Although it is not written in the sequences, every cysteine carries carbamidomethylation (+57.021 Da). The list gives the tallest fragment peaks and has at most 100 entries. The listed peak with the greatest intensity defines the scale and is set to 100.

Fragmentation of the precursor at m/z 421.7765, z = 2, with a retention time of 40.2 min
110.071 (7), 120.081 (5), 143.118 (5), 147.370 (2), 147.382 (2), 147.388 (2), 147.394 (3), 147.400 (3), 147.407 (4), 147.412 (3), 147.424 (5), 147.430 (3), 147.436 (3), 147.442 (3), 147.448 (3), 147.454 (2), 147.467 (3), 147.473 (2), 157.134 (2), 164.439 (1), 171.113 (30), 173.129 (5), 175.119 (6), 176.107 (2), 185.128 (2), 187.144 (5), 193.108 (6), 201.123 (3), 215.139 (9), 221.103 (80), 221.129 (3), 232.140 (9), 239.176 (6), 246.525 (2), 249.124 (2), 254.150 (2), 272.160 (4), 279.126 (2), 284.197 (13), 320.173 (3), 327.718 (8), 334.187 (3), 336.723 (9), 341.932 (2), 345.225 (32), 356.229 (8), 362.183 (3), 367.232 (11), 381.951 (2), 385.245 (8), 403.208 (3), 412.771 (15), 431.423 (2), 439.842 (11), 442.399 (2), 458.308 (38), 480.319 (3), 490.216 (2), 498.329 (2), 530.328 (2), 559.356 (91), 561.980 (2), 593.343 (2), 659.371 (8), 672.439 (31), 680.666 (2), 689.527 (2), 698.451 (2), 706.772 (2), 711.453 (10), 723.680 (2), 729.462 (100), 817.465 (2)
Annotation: 175.119 [y1 +R]; 232.140 [y2 +G]; 345.225 [y3 +I]; 458.308 [y4 +I]; 559.356 [y5 +T]; 672.439 [y6 +L]; 336.723 [y6++]; 729.462 [y7 +G]; 171.113 [b2 +IG]; 284.197 [b3 +L]; 385.245 [b4 +T]; 498.329 [b5 +I]; 327.718 [y6-H2O++]; 711.453 [y7-H2O]; 356.229 [y7-H2O++]; 367.232 [b4-H2O]; 480.319 [b5-H2O]; 143.118 [a2]; 412.771 [p-H2O++]; 187.144 [LT-CO internal]; 215.139 [LT internal]; 254.150 [GLT-H2O internal]; 272.160 [GLT internal]
ID: IGLTIIGR
Confidence in the match: 0.99
Mods: none | Calculated mass: 841.5385 Da | Mass error: -0.1 ppm | Intensity explained: 66% | Backbone bonds with an ion: 7 of 7 | Observed mass: 841.538 Da

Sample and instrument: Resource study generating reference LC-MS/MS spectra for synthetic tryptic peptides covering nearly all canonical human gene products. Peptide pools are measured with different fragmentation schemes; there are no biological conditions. Sample conditions: run type: standard. Frag. method: HCD. No biological sample was used; the peptides were synthesised.